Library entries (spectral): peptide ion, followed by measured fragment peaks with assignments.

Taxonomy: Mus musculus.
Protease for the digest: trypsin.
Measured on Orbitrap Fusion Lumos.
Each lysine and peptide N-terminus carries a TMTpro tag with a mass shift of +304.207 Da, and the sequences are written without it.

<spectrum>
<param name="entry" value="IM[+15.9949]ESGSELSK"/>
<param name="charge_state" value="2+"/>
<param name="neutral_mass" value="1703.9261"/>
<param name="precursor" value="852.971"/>
<peak_list>
  <ion mz="230.1698" intensity="32"/>
  <ion mz="232.1764" intensity="6"/>
  <ion mz="233.1801" intensity="12"/>
  <ion mz="305.2140" intensity="43" ann="whole tag"/>
  <ion mz="388.2881" intensity="13"/>
  <ion mz="390.3036" intensity="51" ann="a1"/>
  <ion mz="418.2983" intensity="51" ann="b1"/>
  <ion mz="451.3194" intensity="33" ann="y1"/>
  <ion mz="490.3393" intensity="6"/>
  <ion mz="501.3349" intensity="10" ann="b2-64"/>
  <ion mz="538.3517" intensity="43" ann="y2"/>
  <ion mz="630.3782" intensity="13" ann="b3-64"/>
  <ion mz="651.4354" intensity="22" ann="y3"/>
  <ion mz="780.4768" intensity="11" ann="y4"/>
  <ion mz="789.3606" intensity="26"/>
  <ion mz="861.4625" intensity="6" ann="b6-64"/>
  <ion mz="867.5112" intensity="7" ann="y5"/>
  <ion mz="924.5316" intensity="15" ann="y6"/>
  <ion mz="990.5049" intensity="21" ann="b7-64"/>
  <ion mz="1011.5644" intensity="19" ann="y7"/>
  <ion mz="1054.5044" intensity="8" ann="b7"/>
  <ion mz="1103.5897" intensity="15" ann="b8-64"/>
  <ion mz="1122.5935" intensity="7" ann="y8-18"/>
  <ion mz="1140.6067" intensity="10" ann="y8"/>
  <ion mz="1167.5881" intensity="6" ann="b8"/>
  <ion mz="1190.6261" intensity="10" ann="b9-64"/>
  <ion mz="1223.6428" intensity="29" ann="y9-64"/>
  <ion mz="1287.6387" intensity="7" ann="y9"/>
  <ion mz="1336.7281" intensity="7"/>
  <ion mz="1411.7628" intensity="8"/>
  <ion mz="1462.7875" intensity="7"/>
  <ion mz="1479.7964" intensity="22"/>
  <ion mz="1480.7961" intensity="48"/>
  <ion mz="1543.7882" intensity="7"/>
  <ion mz="1547.8043" intensity="12"/>
  <ion mz="1554.8945" intensity="8"/>
  <ion mz="1622.9230" intensity="8"/>
  <ion mz="1640.9326" intensity="100"/>
  <ion mz="1686.9318" intensity="14"/>
  <ion mz="1689.9006" intensity="5"/>
</peak_list>
</spectrum>
Estimated probability: 0.99

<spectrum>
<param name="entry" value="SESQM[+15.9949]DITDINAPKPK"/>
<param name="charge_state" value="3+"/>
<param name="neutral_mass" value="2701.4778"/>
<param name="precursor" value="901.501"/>
<peak_list>
  <ion mz="201.1227" intensity="6"/>
  <ion mz="230.1697" intensity="17"/>
  <ion mz="232.1764" intensity="5"/>
  <ion mz="263.0692" intensity="6" ann="int M[+15.9949]D"/>
  <ion mz="305.2138" intensity="17" ann="whole tag"/>
  <ion mz="388.2874" intensity="10"/>
  <ion mz="392.2460" intensity="12" ann="b1"/>
  <ion mz="451.3191" intensity="12" ann="y1"/>
  <ion mz="461.3041" intensity="22"/>
  <ion mz="499.7236" intensity="6"/>
  <ion mz="502.3663" intensity="6"/>
  <ion mz="521.2888" intensity="18" ann="b2"/>
  <ion mz="530.3617" intensity="17" ann="y2-18"/>
  <ion mz="547.3690" intensity="5"/>
  <ion mz="548.3721" intensity="100" ann="y2"/>
  <ion mz="601.3970" intensity="6" ann="int APK"/>
  <ion mz="608.3197" intensity="14" ann="b3"/>
  <ion mz="708.3853" intensity="6" ann="a4"/>
  <ion mz="736.3788" intensity="26" ann="b4"/>
  <ion mz="819.4155" intensity="7" ann="b5-64"/>
  <ion mz="883.4141" intensity="11" ann="b5"/>
  <ion mz="917.5900" intensity="9"/>
  <ion mz="934.4410" intensity="31" ann="b6-64"/>
  <ion mz="980.6736" intensity="6" ann="y3"/>
  <ion mz="998.4398" intensity="23" ann="b6"/>
  <ion mz="1047.5226" intensity="7" ann="b7-64"/>
  <ion mz="1077.7263" intensity="67" ann="y4"/>
  <ion mz="1111.5260" intensity="6" ann="b7"/>
  <ion mz="1148.5768" intensity="5" ann="b8-64"/>
  <ion mz="1148.7625" intensity="19" ann="y5"/>
  <ion mz="1262.8051" intensity="11" ann="y6"/>
  <ion mz="1263.5992" intensity="24" ann="b9-64"/>
  <ion mz="1327.5980" intensity="12" ann="b9"/>
  <ion mz="1375.8894" intensity="8" ann="y7"/>
  <ion mz="1376.6824" intensity="5" ann="b10-64"/>
  <ion mz="1490.7251" intensity="7" ann="b11-64"/>
  <ion mz="1554.7173" intensity="5" ann="b11"/>
  <ion mz="1561.7648" intensity="7" ann="b12-64"/>
  <ion mz="2478.3567" intensity="7"/>
  <ion mz="2638.4746" intensity="5"/>
</peak_list>
</spectrum>
Estimated probability: 0.99

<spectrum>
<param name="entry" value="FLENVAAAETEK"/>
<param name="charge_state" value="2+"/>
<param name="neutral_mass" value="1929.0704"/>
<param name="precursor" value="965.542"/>
<peak_list>
  <ion mz="173.1494" intensity="9"/>
  <ion mz="230.1700" intensity="45"/>
  <ion mz="232.1763" intensity="9"/>
  <ion mz="248.1946" intensity="8"/>
  <ion mz="305.2141" intensity="50" ann="whole tag"/>
  <ion mz="388.2885" intensity="13"/>
  <ion mz="424.2877" intensity="34" ann="a1"/>
  <ion mz="451.3198" intensity="62" ann="y1"/>
  <ion mz="452.2831" intensity="100" ann="b1"/>
  <ion mz="469.9347" intensity="8"/>
  <ion mz="565.3678" intensity="44" ann="b2"/>
  <ion mz="580.3621" intensity="27" ann="y2"/>
  <ion mz="645.7173" intensity="8"/>
  <ion mz="666.4107" intensity="9" ann="a3"/>
  <ion mz="681.4100" intensity="48" ann="y3"/>
  <ion mz="690.4636" intensity="9"/>
  <ion mz="694.4095" intensity="40" ann="b3"/>
  <ion mz="780.4518" intensity="11"/>
  <ion mz="792.4454" intensity="14" ann="y4-18"/>
  <ion mz="808.4518" intensity="90" ann="b4"/>
  <ion mz="843.3470" intensity="9"/>
  <ion mz="879.5247" intensity="26" ann="a5"/>
  <ion mz="881.4937" intensity="42" ann="y5"/>
  <ion mz="907.5208" intensity="61" ann="b5"/>
  <ion mz="952.5282" intensity="43" ann="y6"/>
  <ion mz="978.5565" intensity="64" ann="b6"/>
  <ion mz="1023.5637" intensity="66" ann="y7"/>
  <ion mz="1049.5955" intensity="60" ann="b7"/>
  <ion mz="1120.6360" intensity="33" ann="b8"/>
  <ion mz="1122.6345" intensity="27" ann="y8"/>
  <ion mz="1236.6754" intensity="16" ann="y9"/>
  <ion mz="1249.6763" intensity="31" ann="b9"/>
  <ion mz="1350.7137" intensity="9" ann="b10"/>
  <ion mz="1479.7877" intensity="21"/>
  <ion mz="1657.8650" intensity="9"/>
  <ion mz="1757.9579" intensity="12"/>
  <ion mz="1769.9449" intensity="23"/>
  <ion mz="1772.9380" intensity="21"/>
  <ion mz="1773.9633" intensity="30"/>
  <ion mz="1912.0599" intensity="13"/>
</peak_list>
</spectrum>
Estimated probability: 0.99